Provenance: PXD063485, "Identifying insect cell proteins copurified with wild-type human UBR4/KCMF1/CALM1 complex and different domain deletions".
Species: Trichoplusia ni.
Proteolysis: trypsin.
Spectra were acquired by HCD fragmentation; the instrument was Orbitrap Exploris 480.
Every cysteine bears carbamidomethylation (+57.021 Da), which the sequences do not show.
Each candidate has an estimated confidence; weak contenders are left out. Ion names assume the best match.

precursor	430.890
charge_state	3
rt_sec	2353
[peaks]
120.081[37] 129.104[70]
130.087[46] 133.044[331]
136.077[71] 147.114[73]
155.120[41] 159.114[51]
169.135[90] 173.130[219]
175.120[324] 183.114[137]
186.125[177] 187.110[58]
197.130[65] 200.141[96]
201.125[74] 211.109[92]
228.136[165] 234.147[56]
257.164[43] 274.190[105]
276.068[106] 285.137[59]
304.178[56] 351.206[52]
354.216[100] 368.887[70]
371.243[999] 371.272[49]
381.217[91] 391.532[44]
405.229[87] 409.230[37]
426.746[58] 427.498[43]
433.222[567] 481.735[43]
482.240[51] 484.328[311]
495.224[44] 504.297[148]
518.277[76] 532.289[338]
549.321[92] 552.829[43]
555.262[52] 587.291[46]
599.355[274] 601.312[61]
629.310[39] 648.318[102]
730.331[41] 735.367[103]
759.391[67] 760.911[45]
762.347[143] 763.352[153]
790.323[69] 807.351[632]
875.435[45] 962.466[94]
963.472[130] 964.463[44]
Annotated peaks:
- 120.08: F immonium
- 133.04: C(cam) immonium
- 169.14: internal PV-28
- 175.12: y1
- 186.13: y3^2+
- 197.13: internal PV
- 257.16: y2-17
- 274.19: y2
- 276.07: internal CD
- 304.18: b2
- 354.22: y3-17
- 371.24: y3
- 405.23: a3
- 433.22: b3
- 484.33: y4
- 504.30: a4
- 532.29: b4
- 599.36: y5
- 759.39: y6
- 790.32: b6-17
- 807.35: b6
Putative peptide: RFEVCDLPVR (prob. 90%)
Mods: only the fixed ones | Elemental formula: C56H91N17O16S | Monoisotopic mass: 1289.6550 Da | Explained intensity: 61% | Organism: Trichoplusia ni | Order taken from the database: R1-F2